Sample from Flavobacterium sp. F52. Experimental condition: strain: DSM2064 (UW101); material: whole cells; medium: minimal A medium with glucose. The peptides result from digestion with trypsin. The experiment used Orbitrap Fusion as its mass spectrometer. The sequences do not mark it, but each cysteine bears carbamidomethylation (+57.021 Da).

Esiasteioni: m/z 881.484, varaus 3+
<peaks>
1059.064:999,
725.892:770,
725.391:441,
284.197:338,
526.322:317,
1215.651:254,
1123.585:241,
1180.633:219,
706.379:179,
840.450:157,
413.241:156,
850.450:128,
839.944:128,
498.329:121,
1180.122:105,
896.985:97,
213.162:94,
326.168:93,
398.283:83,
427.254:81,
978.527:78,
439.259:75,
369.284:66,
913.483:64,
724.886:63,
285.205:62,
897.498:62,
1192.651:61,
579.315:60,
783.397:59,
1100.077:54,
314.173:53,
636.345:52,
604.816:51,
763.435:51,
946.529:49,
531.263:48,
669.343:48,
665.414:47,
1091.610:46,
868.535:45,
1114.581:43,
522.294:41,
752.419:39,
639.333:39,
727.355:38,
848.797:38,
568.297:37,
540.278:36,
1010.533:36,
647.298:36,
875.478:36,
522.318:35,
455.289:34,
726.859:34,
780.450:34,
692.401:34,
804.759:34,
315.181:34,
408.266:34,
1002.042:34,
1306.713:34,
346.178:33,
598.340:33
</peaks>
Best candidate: VLALEPEVILLDEPFSQIDAFRK (prob. 0.99)
Elemental formula: C123H196N28O36
Explained intensity: 54%
Source protein: ABC transporter-like protein (fbpC2, A0A1G5JDT3)
Residues: 147-169
Neutral mass: 2641.430 Da
Peak assignments:
<peaks>
1059.064:999 = y18++,
725.892:770 = ?,
725.391:441 = ?,
284.197:338 = b3,
526.322:317 = b5,
1215.651:254 = y21++,
1123.585:241 = y19++,
1180.633:219 = y20++ M+1,
706.379:179 = ?,
840.450:157 = y14++ M+1,
413.241:156 = ?,
850.450:128 = ?,
839.944:128 = y14++,
498.329:121 = a5,
1180.122:105 = y20++,
896.985:97 = ?,
213.162:94 = b2,
326.168:93 = int(PEV),
398.283:83 = ?,
427.254:81 = int(LALE),
978.527:78 = ?,
439.259:75 = ?,
369.284:66 = ?,
913.483:64 = ?,
724.886:63 = ?,
285.205:62 = y2-H2O,
897.498:62 = ?,
1192.651:61 = ?,
579.315:60 = ?,
783.397:59 = y13++,
1100.077:54 = ?,
314.173:53 = int(ALE),
636.345:52 = y5,
604.816:51 = y10++,
763.435:51 = ?,
946.529:49 = ?,
531.263:48 = ?,
669.343:48 = y11++,
665.414:47 = ?,
1091.610:46 = ?,
868.535:45 = ?,
1114.581:43 = y19-H2O++,
522.294:41 = ?,
752.419:39 = b7,
639.333:39 = ?,
727.355:38 = y12++ M+1,
848.797:38 = ?,
568.297:37 = ?,
540.278:36 = ?,
1010.533:36 = y17++,
647.298:36 = ?,
875.478:36 = p-H2O+++,
522.318:35 = ?,
455.289:34 = int(EVIL),
726.859:34 = y12++,
780.450:34 = ?,
692.401:34 = ?,
804.759:34 = ?,
315.181:34 = ?,
408.266:34 = ?,
1002.042:34 = y17-NH3++,
1306.713:34 = ?,
346.178:33 = ?,
598.340:33 = ?
</peaks>